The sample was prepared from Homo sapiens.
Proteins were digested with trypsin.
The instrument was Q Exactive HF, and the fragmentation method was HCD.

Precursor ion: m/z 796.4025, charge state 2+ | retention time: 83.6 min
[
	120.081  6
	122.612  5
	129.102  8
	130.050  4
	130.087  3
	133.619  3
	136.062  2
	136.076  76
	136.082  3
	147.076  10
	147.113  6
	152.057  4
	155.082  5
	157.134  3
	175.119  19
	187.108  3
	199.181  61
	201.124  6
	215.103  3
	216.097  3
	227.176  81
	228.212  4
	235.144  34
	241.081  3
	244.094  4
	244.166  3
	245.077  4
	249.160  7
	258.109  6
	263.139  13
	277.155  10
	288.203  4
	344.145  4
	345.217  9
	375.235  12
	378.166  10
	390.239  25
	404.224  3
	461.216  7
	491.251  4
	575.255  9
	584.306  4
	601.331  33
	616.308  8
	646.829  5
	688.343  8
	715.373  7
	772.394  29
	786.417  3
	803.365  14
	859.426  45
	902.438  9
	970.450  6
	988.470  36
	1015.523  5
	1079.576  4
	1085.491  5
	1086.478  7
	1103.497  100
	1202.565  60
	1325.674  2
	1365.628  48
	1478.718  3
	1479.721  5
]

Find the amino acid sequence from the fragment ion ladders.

For the precursor at m/z 796.4025 in charge state 2+, the neutral mass is 1590.790 Da.

y series from the C-terminal end, starting value H2O + H+ (19.018):
y1 175.119: +156.101 = R
y2 288.203: +113.084 = L/I
y3 375.235: +87.032 = S
y5 601.331: +226.096 = a gap that may be E + P (this step gives no order)
y6 715.373: +114.042 = N
y7 772.394: +57.021 = G
y8 859.426: +87.032 = S
y9 988.470: +129.044 = E
y10 1103.497: +115.027 = D
y11 1202.565: +99.068 = V
y12 1365.628: +163.063 = Y
y13 1478.718: +113.090 = L/I
Subtracting the last y ion from MH+: 113.08 = L/I

Here is the b series, read from the N-terminus and starting from a proton (1.007):
b2 227.176: +226.169 = perhaps L/I + L/I
b3 390.239: +163.063 = Y

So far the sequence reads LLYVDESGN(226.096 Da)SLR, with masses in place of the unread parts. Any L could be I.

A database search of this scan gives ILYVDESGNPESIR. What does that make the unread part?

PE accounts for the 226.096 gap (calc. 226.095).
The whole peptide comes to 1590.789 Da, against 1590.790 measured.

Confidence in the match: very strong
Fragment matches:
- y10, 1103.50
- b2, 227.18
- Imm-Y, 136.08
- a2, 199.18
- y11, 1202.57
- y12, 1365.63
- y8, 859.43
- y9, 988.47
- int(YV-CO), 235.14
- y5, 601.33
- y7, 772.39
- b3, 390.24
- y1, 175.12
- int(YV), 263.14
- y3, 375.24
- int(YVD), 378.17
- int(LY), 277.16
- y10-NH3, 1086.48
- y6, 715.37
- int(LY-CO), 249.16
- int(SI), 201.12
- y10-H2O, 1085.49
- int(VDE), 344.15
- int(DE), 245.08
- y5-NH3, 584.31
- y2, 288.20
- int(LYVD), 491.25
- int(VD), 215.10
- int(VD-CO), 187.11
- y13, 1478.72